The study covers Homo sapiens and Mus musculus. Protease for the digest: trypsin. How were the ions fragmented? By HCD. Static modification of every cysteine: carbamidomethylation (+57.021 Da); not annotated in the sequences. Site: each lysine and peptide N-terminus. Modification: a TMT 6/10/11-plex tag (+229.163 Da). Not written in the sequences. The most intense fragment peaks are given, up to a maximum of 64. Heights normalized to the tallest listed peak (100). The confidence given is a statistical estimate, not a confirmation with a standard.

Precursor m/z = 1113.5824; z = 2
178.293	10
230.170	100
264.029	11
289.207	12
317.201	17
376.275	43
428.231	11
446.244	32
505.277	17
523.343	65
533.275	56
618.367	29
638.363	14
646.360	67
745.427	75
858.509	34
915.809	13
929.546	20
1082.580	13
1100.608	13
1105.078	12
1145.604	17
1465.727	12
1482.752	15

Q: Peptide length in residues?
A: 16 residues in total.

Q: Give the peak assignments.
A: 376.28 (y1) | 523.34 (y2) | 638.36 (y3) | 317.20 (b1) | 446.24 (b2) | 533.28 (b3) | 646.36 (b4) | 745.43 (b5) | 858.51 (b6) | 929.55 (b7) | 428.23 (b2-H2O) | 289.21 (a1) | 505.28 (a3) | 618.37 (a4) | 1105.08 (precursor-NH3++) | 230.17 (whole tag)

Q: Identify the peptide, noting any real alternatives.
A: SESLVLATDTNNNDFK - firm

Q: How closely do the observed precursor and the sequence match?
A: m/z (calc) = 1113.5863; error = -3.5 ppm.

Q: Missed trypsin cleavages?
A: It has none.

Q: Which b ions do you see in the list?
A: b1, b2, b3, b4, b5, b6 and b7.

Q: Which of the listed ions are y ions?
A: y1, y2 and y3.